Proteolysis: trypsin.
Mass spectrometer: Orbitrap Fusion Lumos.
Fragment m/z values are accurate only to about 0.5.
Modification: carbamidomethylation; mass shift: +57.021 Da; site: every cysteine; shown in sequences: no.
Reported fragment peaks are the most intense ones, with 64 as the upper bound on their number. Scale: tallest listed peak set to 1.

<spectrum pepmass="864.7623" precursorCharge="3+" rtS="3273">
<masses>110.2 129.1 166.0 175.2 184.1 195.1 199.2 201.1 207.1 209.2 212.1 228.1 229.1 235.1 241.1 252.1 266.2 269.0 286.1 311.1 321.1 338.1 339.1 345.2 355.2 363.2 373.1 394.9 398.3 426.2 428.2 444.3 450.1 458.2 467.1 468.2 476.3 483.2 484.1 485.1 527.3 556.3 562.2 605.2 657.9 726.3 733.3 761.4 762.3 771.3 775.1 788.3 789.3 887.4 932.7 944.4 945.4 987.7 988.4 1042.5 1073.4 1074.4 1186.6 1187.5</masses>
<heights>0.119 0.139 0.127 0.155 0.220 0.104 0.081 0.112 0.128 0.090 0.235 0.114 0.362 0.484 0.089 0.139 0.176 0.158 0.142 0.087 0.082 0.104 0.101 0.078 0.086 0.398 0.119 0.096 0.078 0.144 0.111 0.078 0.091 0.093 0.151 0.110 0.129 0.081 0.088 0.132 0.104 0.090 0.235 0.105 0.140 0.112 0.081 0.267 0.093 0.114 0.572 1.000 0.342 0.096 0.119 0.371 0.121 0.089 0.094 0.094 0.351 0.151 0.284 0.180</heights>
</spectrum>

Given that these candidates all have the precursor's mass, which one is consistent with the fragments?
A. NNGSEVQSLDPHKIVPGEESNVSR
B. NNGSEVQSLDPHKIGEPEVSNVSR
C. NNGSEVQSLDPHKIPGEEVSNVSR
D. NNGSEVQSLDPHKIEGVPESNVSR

Answer: D

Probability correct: 99%
Matched peaks: [(175.2, "y1"), (201.1, "a2"), (229.1, "b2"), (269.0, "b3-NH3"), (286.1, "b3"), (345.2, "a4"), (355.2, "b4-H2O"), (373.1, "b4"), (394.9, "y7 2+"), (444.3, "y8 2+"), (458.2, "y4-NH3"), (484.1, "b5-H2O"), (485.1, "b5-NH3"), (562.2, "y5"), (657.9, "y12 2+"), (726.3, "y13 2+"), (771.3, "y7-NH3"), (775.1, "y14 2+"), (788.3, "y7"), (789.3, "y7 isotope"), (887.4, "y8"), (932.7, "y17 2+"), (944.4, "y9"), (945.4, "y9 isotope"), (1073.4, "y10"), (1074.4, "y10 isotope"), (1186.6, "y11"), (1187.5, "y11 isotope")]